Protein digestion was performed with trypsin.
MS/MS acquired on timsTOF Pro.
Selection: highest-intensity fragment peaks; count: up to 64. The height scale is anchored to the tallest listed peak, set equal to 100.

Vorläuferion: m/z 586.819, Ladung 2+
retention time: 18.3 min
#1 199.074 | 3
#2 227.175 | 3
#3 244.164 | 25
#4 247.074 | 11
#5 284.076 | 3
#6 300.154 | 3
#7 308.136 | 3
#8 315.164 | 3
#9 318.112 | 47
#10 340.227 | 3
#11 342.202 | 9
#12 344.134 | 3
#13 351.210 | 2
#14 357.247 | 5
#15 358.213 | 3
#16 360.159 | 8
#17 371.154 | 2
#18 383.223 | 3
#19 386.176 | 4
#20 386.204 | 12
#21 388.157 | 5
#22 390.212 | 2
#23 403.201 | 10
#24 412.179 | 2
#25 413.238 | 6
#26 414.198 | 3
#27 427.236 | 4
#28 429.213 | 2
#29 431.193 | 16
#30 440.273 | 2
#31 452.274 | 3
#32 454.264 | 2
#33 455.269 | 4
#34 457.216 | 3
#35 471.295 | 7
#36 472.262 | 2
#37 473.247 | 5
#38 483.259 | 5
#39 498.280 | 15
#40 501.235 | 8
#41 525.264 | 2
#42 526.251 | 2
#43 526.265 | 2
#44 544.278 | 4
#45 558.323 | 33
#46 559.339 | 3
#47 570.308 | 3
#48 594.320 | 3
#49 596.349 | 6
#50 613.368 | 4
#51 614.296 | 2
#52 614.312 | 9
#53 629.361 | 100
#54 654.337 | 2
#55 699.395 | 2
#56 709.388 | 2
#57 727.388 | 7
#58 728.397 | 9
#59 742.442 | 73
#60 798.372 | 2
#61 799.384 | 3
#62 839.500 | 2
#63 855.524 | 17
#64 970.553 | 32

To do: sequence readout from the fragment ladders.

Precursor: m/z 586.819; charge: 2+; neutral mass: 1171.623 Da.

The y ladder begins at 19.018 (water plus a proton) and is read from the C-terminus:
y2 244.164: +225.146 = maybe K + P; order not shown
y3 357.247: +113.083 = L/I
y4 471.295: +114.048 = N
y5 558.323: +87.028 = S
y6 629.361: +71.038 = A
y7 742.442: +113.081 = L/I
y8 855.524: +113.082 = L/I
y9 970.553: +115.029 = D
MH+ exceeds the last y ion by 202.08, corresponding to maybe A + M, or D + S, or T + T; order not shown

b series, read from the N-terminus, beginning at a proton (1.007):
b ion 318.112: +317.105 = maybe M + W; order not shown
b ion 431.193: +113.081 = L/I
b ion 544.278: +113.085 = L/I

Combined: <gap 202.08>DLLASNL<gap 225.146>. These steps give only the mass of each gap. Each L may be isoleucine.

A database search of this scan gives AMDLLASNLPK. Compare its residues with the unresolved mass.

Gap 202.08 -> AM (202.078)
Gap 225.146 -> PK (225.148)
Calculated mass 1171.627 Da; observed 1171.623 Da.

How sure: 99%
Annotation: [(227.18, "int(LL)"), (244.16, "y2"), (247.07, "int(MD)"), (315.16, "int(SNL)"), (318.11, "b3"), (342.20, "int(DLL)"), (357.25, "y3"), (360.16, "int(MDL)"), (386.20, "int(LASN)"), (403.20, "a4"), (413.24, "int(DLLA)"), (431.19, "b4"), (454.26, "y4-NH3"), (471.30, "y4"), (526.27, "b5-H2O"), (544.28, "b5"), (558.32, "y5"), (629.36, "y6"), (742.44, "y7"), (798.37, "b8-H2O"), (855.52, "y8"), (970.55, "y9")]